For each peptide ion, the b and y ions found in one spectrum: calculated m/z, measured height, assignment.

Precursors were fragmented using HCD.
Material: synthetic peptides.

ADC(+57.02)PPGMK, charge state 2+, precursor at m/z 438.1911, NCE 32
147.113	12	y1
187.071	20	b2
278.153	2	y2
335.175	9	y3
345.159	20	y6^2
347.102	9	b3
432.228	48	y4
529.280	100	y5
689.311	29	y6
804.338	8	y7

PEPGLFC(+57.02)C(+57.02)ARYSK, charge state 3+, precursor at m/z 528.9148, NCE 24
147.113	1	y1
199.108	14	y3^2
227.103	22	b2
234.145	1	y2
381.177	2	b4
397.208	1	y3
472.707	1	y7^2
494.261	1	b5
546.242	2	y8^2
602.784	1	y9^2
624.346	1	y5
631.294	3	y10^2
641.329	1	b6
679.821	100	y11^2
719.816	1	b12^2
744.342	4	y12^2
784.377	1	y6
944.408	1	y7
1091.476	1	y8

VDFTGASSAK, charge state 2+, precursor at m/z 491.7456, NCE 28
147.113	25	y1
215.103	69	b2
305.182	7	y3
362.171	11	b3
384.698	20	y8^2
392.214	8	y4
463.251	11	y5
520.273	81	y6
591.277	5	b6
621.320	77	y7
768.389	100	y8
883.416	77	y9

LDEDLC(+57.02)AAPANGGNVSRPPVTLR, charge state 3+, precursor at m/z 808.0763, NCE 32
175.119	13	y1
229.118	15	b2
288.203	1	y2
358.161	6	b3
463.283	1	y8^2
473.188	18	b4
512.817	1	y9^2
586.272	4	b5
626.860	4	y12^2
682.425	11	y6
683.881	3	y13^2
719.400	5	y14^2
767.926	100	y15^2
803.445	48	y16^2
838.963	52	y17^2
918.979	59	y18^2
975.521	15	y19^2
1033.034	8	y20^2
1097.555	3	y21^2
1155.069	2	y22^2

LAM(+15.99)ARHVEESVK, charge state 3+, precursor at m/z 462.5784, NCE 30
147.113	30	y1
185.128	15	b2
246.181	7	y2
333.213	10	y3
348.684	9	b6^2
398.218	2	b7^2
414.217	2	y7^2
492.267	2	y8^2
527.261	9	b9^2
527.786	22	y9^2
559.302	3	b5
570.777	19	b10^2
591.298	19	y5
601.303	58	y10^2
620.311	3	b11^2
636.822	100	y11^2
690.367	7	y6
696.361	12	b6
827.426	2	y7